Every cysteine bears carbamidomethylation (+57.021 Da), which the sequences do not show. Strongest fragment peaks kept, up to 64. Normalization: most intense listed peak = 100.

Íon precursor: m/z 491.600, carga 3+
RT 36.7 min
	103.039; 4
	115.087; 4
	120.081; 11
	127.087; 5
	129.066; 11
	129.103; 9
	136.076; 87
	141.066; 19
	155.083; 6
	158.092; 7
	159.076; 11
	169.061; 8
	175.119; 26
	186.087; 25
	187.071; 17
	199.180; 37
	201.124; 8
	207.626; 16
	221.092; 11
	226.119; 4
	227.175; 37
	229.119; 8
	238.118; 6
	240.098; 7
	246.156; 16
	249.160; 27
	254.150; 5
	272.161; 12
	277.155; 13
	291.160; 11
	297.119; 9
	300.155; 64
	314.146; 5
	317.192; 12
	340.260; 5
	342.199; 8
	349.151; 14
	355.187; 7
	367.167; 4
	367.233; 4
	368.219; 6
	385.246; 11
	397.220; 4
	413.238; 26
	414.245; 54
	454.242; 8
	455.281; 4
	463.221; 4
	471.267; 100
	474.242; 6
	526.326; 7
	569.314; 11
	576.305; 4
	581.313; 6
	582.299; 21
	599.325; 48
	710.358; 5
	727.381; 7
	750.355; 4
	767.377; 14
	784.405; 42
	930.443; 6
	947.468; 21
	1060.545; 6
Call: ADILLYGQQGPAAR
Chance of being right: 0.99
Mods: none | Intensity explained: 85% | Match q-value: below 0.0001 | Source protein: Soluble lytic murein transglycosylase SdpA (sdpA, A0A0H3C7P1) | Residues: 210-223 | Taxon: Caulobacter vibrioides | Neutral mass: 1471.778 Da
Peaks accounted for:
175.119,y1
246.156,y2
317.192,y3
414.245,y4
207.626,y4^2
471.267,y5
599.325,y6
727.381,y7
784.405,y8
947.468,y9
474.242,y9^2
1060.545,y10
187.071,b2
300.155,b3
413.238,b4
526.326,b5
158.092,y1-NH3
397.220,y4-NH3
454.242,y5-NH3
582.299,y6-NH3
710.358,y7-NH3
767.377,y8-NH3
930.443,y9-NH3
169.061,b2-H2O
159.076,a2
272.161,a3
385.246,a4
127.087,int(GP-CO)
155.083,int(GP)
186.087,int(GQ)
199.180,int(IL-CO)
201.124,int(DI-CO)
221.092,int(YG)
226.119,int(GPA)
227.175,int(IL)
229.119,int(DI)
249.160,int(LY-CO)
277.155,int(LY)
314.146,int(GQQ)
340.260,int(ILL)
342.199,int(DIL)
349.151,int(YGQ)
136.076,imm Y

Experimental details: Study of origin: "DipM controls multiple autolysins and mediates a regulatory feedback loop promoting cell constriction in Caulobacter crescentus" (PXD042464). The sample derives from Caulobacter vibrioides. Sample conditions: strain: NA1000 derivative; material: cells; extract: anti-FLAG co-immunoprecipitation after formaldehyde crosslinking. The peptides result from digestion with trypsin. The instrument was Q Exactive Plus, and the fragmentation method was HCD.